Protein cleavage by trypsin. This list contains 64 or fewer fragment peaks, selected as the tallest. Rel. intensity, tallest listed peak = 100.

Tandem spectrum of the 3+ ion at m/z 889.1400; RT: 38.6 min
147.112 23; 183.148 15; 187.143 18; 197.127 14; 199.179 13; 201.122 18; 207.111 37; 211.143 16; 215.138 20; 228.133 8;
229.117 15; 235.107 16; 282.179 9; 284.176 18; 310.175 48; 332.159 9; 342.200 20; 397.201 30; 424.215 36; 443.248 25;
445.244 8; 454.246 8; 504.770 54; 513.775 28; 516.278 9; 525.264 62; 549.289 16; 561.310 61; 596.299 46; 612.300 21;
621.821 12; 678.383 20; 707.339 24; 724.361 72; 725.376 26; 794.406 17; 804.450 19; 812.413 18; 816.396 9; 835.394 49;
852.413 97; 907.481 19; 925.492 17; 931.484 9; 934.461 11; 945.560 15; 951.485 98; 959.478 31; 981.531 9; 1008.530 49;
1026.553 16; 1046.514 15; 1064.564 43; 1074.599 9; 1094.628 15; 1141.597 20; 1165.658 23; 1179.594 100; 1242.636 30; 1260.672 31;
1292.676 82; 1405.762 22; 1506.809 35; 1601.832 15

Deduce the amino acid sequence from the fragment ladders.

The precursor at m/z 889.1400, charge 3+, has a neutral mass of 2664.398 Da.

Here is the y series, read from the C-terminus and starting from water plus a proton (19.018):
y1 147.112: +128.094 = K
y2 310.175: +163.063 = Y
y3 424.215: +114.040 = N
y4 525.264: +101.049 = T
y5 596.299: +71.035 = A
y6 724.361: +128.062 = Q
y7 852.413: +128.052 = Q
y8 951.485: +99.072 = V
y9 1064.564: +113.079 = L/I
y10 1179.594: +115.030 = D
y11 1292.676: +113.082 = L/I
y12 1405.762: +113.086 = L/I
y13 1506.809: +101.047 = T
What remains between the final y ion and the whole peptide (MH+)? 1158.60 = an unresolved gap

b ladder, starting at 1.007 for a proton, read from the N-terminus:
b2 235.107: +234.100 = maybe A + Y, or F + S, or H + P; order not shown
b3 332.159: +97.052 = P
b4 445.244: +113.085 = L/I
b5 516.278: +71.034 = A
b 959.478: +443.200 = an unresolved gap
b 1046.514: +87.036 = S
b 1601.832: +555.318 = an unresolved gap

From b 1046.514, y 1506.809 and the neutral mass: 113.09 = L/I

That gives <234.100>PLA<443.200>SLTLLDLVQQATNYK; these steps do not settle the rest. Each L may be isoleucine.

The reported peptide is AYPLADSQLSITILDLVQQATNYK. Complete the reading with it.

Gap 234.100 -> AY (234.100)
Gap 443.200 -> DSQL (443.202)
The peptide's calculated mass is 2664.401 Da.

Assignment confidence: firm
Fragment ions:
y(1)	147.112
internal-PL-CO	183.148
internal-IT-CO	187.143
internal-IT-H2O	197.127
internal-LS	201.122
a(2)	207.111
internal-PL	211.143
internal-IT	215.138
internal-VQ	228.133
internal-LD	229.117
b(2)	235.107
internal-PLA	282.179
y(2)	310.175
b(3)	332.159
internal-ILD	342.200
y(3)	424.215
internal-TILD	443.248
b(4)	445.244
b(5)	516.278
y(4)	525.264
y(5)	596.299
y(6)-NH3	707.339
y(6)	724.361
y(7)-NH3	835.394
y(7)	852.413
a(9)	931.484
y(8)-NH3	934.461
y(8)	951.485
b(9)	959.478
b(10)	1046.514
y(9)	1064.564
y(10)	1179.594
b(12)-H2O	1242.636
y(11)	1292.676
y(12)	1405.762
y(13)	1506.809
b(15)	1601.832